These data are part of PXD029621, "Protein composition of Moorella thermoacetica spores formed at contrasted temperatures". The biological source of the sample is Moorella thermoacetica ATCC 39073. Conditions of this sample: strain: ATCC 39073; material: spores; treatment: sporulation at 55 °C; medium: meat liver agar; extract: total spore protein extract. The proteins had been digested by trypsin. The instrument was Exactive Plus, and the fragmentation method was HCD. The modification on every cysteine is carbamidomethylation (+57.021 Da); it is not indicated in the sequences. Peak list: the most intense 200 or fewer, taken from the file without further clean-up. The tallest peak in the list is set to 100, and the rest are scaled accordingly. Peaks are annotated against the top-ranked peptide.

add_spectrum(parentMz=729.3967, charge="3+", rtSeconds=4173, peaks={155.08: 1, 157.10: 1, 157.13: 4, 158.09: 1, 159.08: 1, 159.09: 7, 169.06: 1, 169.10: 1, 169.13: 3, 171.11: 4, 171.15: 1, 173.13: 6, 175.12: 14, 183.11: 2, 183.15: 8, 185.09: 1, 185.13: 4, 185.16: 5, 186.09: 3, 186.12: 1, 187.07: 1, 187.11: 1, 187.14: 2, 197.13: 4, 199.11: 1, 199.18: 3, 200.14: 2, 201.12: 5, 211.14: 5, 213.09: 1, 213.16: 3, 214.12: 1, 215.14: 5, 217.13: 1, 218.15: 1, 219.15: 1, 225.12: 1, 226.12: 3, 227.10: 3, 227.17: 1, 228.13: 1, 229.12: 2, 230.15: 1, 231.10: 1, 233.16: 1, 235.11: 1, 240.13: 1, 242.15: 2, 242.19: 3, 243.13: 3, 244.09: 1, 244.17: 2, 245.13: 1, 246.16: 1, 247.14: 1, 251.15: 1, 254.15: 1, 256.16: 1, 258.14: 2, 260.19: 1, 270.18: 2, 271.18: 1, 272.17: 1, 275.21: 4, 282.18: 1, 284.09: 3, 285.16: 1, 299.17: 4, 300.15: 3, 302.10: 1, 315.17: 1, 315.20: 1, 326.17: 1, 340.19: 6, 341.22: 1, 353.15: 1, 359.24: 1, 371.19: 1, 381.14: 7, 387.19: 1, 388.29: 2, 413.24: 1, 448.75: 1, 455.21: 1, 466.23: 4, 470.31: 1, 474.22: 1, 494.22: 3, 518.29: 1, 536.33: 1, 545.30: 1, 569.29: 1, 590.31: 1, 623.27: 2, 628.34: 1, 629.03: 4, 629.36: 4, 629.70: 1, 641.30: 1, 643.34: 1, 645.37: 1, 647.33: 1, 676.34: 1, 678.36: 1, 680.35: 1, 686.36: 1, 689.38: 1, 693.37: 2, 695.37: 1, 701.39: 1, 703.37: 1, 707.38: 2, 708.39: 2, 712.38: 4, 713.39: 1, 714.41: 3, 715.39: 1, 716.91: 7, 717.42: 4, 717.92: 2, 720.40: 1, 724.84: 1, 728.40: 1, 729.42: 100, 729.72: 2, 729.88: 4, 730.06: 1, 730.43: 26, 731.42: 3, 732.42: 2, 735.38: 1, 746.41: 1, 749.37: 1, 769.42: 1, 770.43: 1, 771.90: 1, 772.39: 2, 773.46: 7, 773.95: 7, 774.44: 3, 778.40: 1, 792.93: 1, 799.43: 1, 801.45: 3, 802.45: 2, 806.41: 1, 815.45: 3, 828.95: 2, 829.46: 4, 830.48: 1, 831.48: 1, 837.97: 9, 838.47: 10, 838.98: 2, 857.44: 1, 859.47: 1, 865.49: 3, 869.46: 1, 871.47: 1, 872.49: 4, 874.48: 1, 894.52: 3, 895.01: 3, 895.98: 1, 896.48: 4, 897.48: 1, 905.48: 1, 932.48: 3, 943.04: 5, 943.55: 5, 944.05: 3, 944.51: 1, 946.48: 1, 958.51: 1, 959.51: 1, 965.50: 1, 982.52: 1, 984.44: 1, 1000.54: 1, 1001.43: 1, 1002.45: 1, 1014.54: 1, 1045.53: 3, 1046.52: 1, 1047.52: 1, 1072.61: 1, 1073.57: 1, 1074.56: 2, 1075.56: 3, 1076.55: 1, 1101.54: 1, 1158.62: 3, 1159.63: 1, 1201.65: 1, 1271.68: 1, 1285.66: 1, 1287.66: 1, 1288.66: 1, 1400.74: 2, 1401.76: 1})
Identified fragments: a2 = 159.08, b2-H2O = 169.06, b2 = 187.07, y2 = 275.21, b3-H2O = 284.09, b3 = 302.10, int(DPL) = 326.17, int(PLE) = 340.19, b4-H2O = 381.14, y3 = 388.29, int(DPLE) = 455.21, b5-H2O = 494.22, y9++ = 536.33, b6-H2O = 623.27, y16+++ = 629.03, y12-NH3++ = 708.39, y12++ = 716.91, y13++ = 773.46, y14-H2O++ = 828.95, y14-NH3++ = 829.46, y14++ = 837.97, y14++ M+1 = 838.47, y14++ M+2 = 838.98, y15++ = 894.52, y15++ M+1 = 895.01, y16++ = 943.04, y16++ M+1 = 943.55, y16++ M+2 = 944.05, y17++ = 1000.54
Sequence: EGDPLEIFVDREGEVILKK
Confidence in the match: probable, 90%
Mods: none; Calculated mass: 2185.1630 Da; Explained intensity: 19%; Bonds covered: 9 of 18; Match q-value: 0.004; Source protein: Transcriptional regulator, AbrB family (Moth_0083, Q2RMB7); Position in protein: 30-48; Measured neutral mass: 2185.168 Da; Order not shown by the fragments: E1-G2, F8-D10, R11-I16